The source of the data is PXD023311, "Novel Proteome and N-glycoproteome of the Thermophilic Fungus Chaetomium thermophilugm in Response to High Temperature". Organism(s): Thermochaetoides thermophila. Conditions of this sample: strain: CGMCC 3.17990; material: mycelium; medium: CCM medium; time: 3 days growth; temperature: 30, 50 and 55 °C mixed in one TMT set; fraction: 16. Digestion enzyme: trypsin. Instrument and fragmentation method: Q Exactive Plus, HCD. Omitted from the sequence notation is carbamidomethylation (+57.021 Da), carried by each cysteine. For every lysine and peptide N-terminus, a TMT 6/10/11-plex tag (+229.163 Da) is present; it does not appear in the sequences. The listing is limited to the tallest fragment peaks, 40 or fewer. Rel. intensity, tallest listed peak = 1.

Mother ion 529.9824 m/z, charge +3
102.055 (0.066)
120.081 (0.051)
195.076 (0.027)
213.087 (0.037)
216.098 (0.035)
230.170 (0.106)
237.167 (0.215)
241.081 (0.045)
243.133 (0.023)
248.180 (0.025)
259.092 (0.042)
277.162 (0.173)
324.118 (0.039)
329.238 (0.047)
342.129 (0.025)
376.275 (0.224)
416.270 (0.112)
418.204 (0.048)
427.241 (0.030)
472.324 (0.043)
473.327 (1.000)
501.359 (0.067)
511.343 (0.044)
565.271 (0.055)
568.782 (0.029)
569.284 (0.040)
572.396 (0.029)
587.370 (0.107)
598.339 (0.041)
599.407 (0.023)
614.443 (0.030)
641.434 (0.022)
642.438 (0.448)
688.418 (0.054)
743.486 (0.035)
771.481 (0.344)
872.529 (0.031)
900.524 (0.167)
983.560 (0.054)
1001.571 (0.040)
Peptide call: VSIIEETNPK
Est. probability: 99%
Calculated monoisotopic mass: 1586.9285 Da | Precursor error: -2.0 ppm | Bonds covered: 8 of 9 | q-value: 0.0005 | Residues the ladder does not order: none
What each peak is:
102.055  E immonium
216.098  TN internal
230.170  tag ion
237.167  y2 2+
241.081  EE-H2O internal
243.133  IE internal
259.092  EE internal
329.238  b1
376.275  y1
416.270  b2
473.327  y2
501.359  a3
511.343  b3-H2O
587.370  y3
614.443  a4
642.438  b4
688.418  y4
743.486  a5
771.481  b5
872.529  a6
900.524  b6
983.560  b7-H2O
1001.571  b7